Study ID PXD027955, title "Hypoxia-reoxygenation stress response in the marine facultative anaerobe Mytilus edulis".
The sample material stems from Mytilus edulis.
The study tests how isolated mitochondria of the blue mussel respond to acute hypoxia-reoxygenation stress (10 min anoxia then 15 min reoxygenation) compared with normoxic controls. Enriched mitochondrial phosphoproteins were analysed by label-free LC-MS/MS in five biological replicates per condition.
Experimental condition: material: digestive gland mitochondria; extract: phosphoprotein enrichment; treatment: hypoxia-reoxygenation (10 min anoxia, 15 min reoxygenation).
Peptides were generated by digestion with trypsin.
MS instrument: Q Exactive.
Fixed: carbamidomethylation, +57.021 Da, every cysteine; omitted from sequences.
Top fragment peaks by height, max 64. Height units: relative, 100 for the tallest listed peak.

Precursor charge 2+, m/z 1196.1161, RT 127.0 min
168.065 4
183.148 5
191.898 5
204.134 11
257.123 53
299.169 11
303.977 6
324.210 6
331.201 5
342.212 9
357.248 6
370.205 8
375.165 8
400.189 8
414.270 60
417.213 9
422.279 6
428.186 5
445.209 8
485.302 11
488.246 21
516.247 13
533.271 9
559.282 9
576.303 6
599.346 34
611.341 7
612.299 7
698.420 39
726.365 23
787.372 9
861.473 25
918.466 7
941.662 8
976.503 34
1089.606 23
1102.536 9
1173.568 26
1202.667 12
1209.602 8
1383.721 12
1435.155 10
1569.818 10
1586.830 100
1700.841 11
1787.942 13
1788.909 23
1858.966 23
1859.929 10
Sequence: AANLYASNPSAELLDYVNAPIGK
Probability correct: 99%
Modified residues: none; Chemical formula: C107H167N27O35; Theoretical neutral mass: 2390.2118 Da; Precursor error: +2.4 ppm; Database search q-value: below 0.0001; Measured neutral mass: 2390.218 Da
Fragment matches:
y2	204.134
b3	257.123
int. ANL	299.169
a4	342.212
b4	370.205
y4	414.270
y5	485.302
b5-17	516.247
b5	533.271
y6	599.346
int. PSAELL	611.341
y7	698.420
b8-18	787.372
y8	861.473
y9	976.503
y10	1089.606
y11	1202.667
y15-17	1569.818
y15	1586.830
y17	1787.942
y18	1858.966